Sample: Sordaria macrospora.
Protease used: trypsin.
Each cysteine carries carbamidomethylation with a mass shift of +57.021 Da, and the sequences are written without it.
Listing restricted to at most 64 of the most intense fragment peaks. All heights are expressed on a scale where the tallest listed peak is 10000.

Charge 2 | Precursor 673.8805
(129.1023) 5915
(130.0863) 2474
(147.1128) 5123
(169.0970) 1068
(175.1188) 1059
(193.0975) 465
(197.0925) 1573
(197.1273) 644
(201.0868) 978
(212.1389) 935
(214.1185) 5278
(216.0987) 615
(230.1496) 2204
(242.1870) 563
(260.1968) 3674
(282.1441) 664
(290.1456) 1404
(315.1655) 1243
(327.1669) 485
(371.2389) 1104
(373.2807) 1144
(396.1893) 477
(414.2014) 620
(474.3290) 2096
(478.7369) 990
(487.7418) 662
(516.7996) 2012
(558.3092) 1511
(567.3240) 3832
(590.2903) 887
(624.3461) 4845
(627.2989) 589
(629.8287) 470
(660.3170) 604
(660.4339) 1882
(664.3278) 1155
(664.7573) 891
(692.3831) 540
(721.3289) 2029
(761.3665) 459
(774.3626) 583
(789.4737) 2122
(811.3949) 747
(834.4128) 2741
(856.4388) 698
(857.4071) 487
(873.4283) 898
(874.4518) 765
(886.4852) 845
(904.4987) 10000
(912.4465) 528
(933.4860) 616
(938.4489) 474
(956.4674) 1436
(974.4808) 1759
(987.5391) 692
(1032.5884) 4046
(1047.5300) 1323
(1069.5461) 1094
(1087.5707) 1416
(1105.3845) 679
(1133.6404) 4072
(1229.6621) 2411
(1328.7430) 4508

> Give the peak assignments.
{"129.1023": "y1-H2O", "130.0863": "y1-NH3", "147.1128": "y1", "197.0925": "b2-NH3", "212.1389": "internal TK-H2O", "214.1185": "b2", "216.0987": "internal NT", "230.1496": "internal TK", "242.1870": "y2-H2O", "260.1968": "y2", "315.1655": "b3", "373.2807": "y3", "474.3290": "y4", "478.7369": "b9-H2O^2", "487.7418": "b9^2", "516.7996": "y9^2", "567.3240": "y10^2", "624.3461": "y11^2", "660.4339": "y6", "774.3626": "b7", "789.4737": "y7", "873.4283": "b8", "886.4852": "y8-H2O", "904.4987": "y8", "956.4674": "b9-H2O", "974.4808": "b9", "1032.5884": "y9", "1069.5461": "b10-H2O", "1087.5707": "b10", "1133.6404": "y10", "1229.6621": "y11-H2O"}

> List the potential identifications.
  VNTKDESVTLLK 99%